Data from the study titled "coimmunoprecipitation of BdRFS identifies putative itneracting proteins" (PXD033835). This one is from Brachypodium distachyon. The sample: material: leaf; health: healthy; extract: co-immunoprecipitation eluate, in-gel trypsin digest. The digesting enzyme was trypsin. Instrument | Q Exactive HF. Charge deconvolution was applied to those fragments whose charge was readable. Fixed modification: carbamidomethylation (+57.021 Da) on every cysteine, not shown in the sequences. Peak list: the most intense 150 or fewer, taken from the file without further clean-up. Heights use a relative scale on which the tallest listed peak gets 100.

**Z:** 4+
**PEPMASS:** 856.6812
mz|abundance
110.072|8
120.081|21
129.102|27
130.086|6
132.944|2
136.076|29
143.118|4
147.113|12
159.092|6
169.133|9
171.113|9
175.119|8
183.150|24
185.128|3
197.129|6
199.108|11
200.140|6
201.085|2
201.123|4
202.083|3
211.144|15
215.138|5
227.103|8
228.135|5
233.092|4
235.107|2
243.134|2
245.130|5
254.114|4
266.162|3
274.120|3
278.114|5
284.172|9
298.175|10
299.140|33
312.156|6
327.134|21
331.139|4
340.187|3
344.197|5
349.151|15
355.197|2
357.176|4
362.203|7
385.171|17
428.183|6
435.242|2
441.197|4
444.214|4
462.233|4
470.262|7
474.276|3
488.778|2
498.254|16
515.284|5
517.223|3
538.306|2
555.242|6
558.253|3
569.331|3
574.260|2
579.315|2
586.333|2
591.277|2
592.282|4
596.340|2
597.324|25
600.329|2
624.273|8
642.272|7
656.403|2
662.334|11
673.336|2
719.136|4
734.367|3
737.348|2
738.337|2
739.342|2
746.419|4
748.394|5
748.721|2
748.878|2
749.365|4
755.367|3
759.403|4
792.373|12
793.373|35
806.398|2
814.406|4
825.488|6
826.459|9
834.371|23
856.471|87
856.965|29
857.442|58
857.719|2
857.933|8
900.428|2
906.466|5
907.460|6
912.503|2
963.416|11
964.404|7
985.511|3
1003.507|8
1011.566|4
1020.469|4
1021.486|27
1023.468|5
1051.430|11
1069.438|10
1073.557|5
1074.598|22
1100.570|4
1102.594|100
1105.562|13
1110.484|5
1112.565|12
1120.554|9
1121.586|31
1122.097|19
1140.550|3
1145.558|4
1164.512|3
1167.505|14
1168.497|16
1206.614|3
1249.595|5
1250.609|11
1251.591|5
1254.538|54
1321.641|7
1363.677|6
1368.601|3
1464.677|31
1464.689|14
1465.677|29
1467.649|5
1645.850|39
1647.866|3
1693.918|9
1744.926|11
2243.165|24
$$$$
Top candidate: YYTPVDENSIPTGEIVPVKDTPFDFTTLHK (prob. 0.90)
Mods: none; Molecular formula: C158H235N35O50; Calculated mass: 3422.6922 Da; Error: +1.0 ppm; Intensity explained: 29%; Bond coverage: 12 of 29; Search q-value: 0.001
What each peak is:
Imm-H	110.072
Imm-F	120.081
y1-H2O	129.102
y1-NH3	130.086
Imm-Y	136.076
y1	147.113
y2-H2O	266.162
y2	284.172
internal TPV	298.175
a2	299.140
internal PVD	312.156
b2	327.134
internal PTGE	385.171
b3	428.183
internal PVDE	441.197
internal PTGEI	498.254
internal PVDEN	555.242
internal PTGEIV	597.324
internal PVDENS	642.272
y6	746.419
b8-H2O	964.404
y17-NH3^2	985.511
b9-H2O	1051.430
b9	1069.438
y9	1105.562
y20^2	1121.586
y20^2 iso1	1122.097
b10-H2O	1164.512
y10	1206.614
y11	1321.641
y14	1645.850
y15	1744.926